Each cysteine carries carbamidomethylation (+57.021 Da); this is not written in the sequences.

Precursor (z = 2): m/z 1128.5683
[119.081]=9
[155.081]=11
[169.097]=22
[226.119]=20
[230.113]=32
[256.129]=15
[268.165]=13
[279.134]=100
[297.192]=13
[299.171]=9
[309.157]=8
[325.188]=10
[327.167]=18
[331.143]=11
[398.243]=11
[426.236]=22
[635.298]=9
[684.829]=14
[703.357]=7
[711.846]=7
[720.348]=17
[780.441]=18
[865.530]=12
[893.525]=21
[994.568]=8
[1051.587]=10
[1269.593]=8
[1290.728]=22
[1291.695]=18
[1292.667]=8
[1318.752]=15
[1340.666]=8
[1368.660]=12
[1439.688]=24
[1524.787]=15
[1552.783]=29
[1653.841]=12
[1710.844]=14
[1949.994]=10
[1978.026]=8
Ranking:
#1 TQWEDPRLENVAITGPAVPY | 0.90
Modified residues: none
Intensity explained: 66%
Backbone bonds with an ion: 8 of 19
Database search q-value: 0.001
From protein: E3 ubiquitin-protein ligase NEDD4 (NEDD4, P46934)
Location: 918-937
Species: Homo sapiens
Residues the ladder does not order: T1-Q2, W3-N10, P16-V18, P19-Y20
Marked peaks: 155.08: int. GP | 169.10: int. PA | 226.12: int. GPA | 230.11: b2 | 256.13: int. TGP | 268.17: int. PAV | 279.13: y2 | 325.19: int. GPAV | 327.17: int. TGPA | 398.24: int. NVAI | 635.30: b10++ | 684.83: b11++ | 711.85: b12-NH3++ | 720.35: b12++ | 1269.59: b10 | 1340.67: a11 | 1368.66: b11 | 1439.69: b12 | 1524.79: a13 | 1552.78: b13 | 1653.84: b14 | 1710.84: b15 | 1978.03: b18

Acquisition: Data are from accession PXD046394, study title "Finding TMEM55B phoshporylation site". This sample is of Homo sapiens origin. Sample details: strain: U2OS; material: cells; genotype: TMEM55B wild type-GFP expression (adenovirus); extract: GFP pull-down, gel band, chymotrypsin digest. Recorded with HCD fragmentation (instrument: Orbitrap Fusion Lumos).